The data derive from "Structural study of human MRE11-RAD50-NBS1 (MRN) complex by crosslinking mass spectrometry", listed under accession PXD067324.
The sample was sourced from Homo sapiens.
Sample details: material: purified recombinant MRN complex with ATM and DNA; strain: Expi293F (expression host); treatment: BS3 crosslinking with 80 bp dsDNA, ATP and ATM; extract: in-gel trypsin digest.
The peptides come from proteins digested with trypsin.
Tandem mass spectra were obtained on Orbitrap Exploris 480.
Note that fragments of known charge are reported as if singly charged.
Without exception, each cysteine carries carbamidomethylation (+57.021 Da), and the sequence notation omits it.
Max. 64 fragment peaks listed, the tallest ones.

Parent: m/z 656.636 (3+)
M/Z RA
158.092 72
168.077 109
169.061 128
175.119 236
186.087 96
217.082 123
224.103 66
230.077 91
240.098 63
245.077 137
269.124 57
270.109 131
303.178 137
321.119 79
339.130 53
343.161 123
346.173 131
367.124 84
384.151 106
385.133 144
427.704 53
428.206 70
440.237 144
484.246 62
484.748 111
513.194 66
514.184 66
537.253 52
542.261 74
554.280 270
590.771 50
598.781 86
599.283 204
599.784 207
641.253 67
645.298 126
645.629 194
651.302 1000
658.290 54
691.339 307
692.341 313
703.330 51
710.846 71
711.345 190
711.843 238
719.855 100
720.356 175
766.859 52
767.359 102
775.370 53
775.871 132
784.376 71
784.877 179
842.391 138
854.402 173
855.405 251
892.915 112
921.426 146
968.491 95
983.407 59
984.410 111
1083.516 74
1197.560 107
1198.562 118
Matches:
1) QGTDEQLNDLYHNHQR (secure, 99%)
Mods: none
Chemical formula: C81H122N28O30
Protein match: DNA repair protein RAD50 (RAD50, Q92878)
Position in protein: 298-313
Species: Homo sapiens
Peptide ends: one end was not made by the enzyme
Labelled peaks:
* 158.09 = a2
* 168.08 = b2-H2O
* 169.06 = b2-NH3
* 175.12 = y1
* 186.09 = b2
* 269.12 = b3-H2O
* 270.11 = b3-NH3
* 303.18 = y2
* 343.16 = internal LND
* 346.17 = y5(2+)
* 384.15 = b4-H2O
* 385.13 = b4-NH3
* 427.70 = y6(2+)
* 440.24 = y3
* 484.25 = y7(2+)
* 513.19 = b5-H2O
* 537.25 = y4-NH3
* 554.28 = y4
* 598.78 = y9(2+)
* 641.25 = b6-H2O
* 691.34 = y5
* 710.85 = y11-NH3(2+)
* 854.40 = y6
* 983.41 = b9-H2O